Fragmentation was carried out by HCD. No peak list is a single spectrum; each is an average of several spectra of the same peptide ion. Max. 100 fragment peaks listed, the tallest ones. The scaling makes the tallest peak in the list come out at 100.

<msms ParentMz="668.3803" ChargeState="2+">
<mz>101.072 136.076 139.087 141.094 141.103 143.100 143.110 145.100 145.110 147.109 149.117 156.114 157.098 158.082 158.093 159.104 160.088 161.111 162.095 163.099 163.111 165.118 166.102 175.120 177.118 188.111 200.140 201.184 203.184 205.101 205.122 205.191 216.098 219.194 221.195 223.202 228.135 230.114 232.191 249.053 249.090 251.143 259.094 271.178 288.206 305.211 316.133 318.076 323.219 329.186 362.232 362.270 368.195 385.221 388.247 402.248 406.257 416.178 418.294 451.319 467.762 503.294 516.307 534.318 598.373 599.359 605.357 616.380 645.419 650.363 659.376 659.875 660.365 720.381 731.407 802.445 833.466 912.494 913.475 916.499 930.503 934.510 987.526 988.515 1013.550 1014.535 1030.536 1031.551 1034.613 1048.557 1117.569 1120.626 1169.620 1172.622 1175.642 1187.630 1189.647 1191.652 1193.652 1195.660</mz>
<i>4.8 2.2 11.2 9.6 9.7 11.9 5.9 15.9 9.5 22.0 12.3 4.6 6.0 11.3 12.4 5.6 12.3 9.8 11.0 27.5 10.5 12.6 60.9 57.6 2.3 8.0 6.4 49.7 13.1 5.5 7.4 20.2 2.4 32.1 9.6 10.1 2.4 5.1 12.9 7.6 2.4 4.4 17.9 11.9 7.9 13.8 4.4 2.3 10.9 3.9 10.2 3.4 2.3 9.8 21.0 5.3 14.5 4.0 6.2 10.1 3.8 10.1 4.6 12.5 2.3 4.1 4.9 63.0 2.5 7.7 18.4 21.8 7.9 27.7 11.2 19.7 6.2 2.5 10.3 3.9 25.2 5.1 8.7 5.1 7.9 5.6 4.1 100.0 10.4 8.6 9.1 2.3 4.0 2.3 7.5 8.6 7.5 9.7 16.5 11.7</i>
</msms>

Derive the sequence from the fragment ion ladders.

Given a precursor m/z of 668.3803 and a charge of 2+, the neutral mass equals 1334.746 Da.

Take water plus a proton (19.018) as the start and read the y series from the C-terminus:
y1 175.120: +156.102 = R
y2 288.206: +113.086 = L/I
y3 402.248: +114.042 = N
y4 503.294: +101.046 = T
y5 616.380: +113.086 = L/I
y6 731.407: +115.027 = D
y7 802.445: +71.038 = A
y8 930.503: +128.058 = Q
From the end of the y ladder to the whole peptide (MH+): 405.25 = T with the terminal +304.21

Reading from the N-terminal end, the b series starts at a proton (1.007):
b1 406.257: +405.250 = T with the terminal +304.21
b2 534.318: +128.061 = Q
b3 605.357: +71.039 = A
b4 720.381: +115.024 = D
b5 833.466: +113.085 = L/I
b6 934.510: +101.044 = T
b7 1048.557: +114.047 = N
Subtracting water and the last b ion from MH+: 269.19 = a gap, perhaps L/I + R

Result: (+304.21)-TQADLTNLR, 1334.746 Da (calculated). Note that the steps do not separate L from I.

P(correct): 99%
Peaks accounted for:
175.120,y1
288.206,y2
402.248,y3
503.294,y4
616.380,y5
731.407,y6
802.445,y7
930.503,y8
406.257,b1
534.318,b2
605.357,b3
720.381,b4
833.466,b5
934.510,b6
1048.557,b7
158.093,y1-NH3
271.178,y2-NH3
385.221,y3-NH3
598.373,y5-H2O
599.359,y5-NH3
912.494,y8-H2O
913.475,y8-NH3
516.307,b2-H2O
916.499,b6-H2O
1030.536,b7-H2O
659.376,prec-H2O++
659.875,prec-NH3++
329.186,int(LTN)
101.072,immonium Q
305.211,whole tag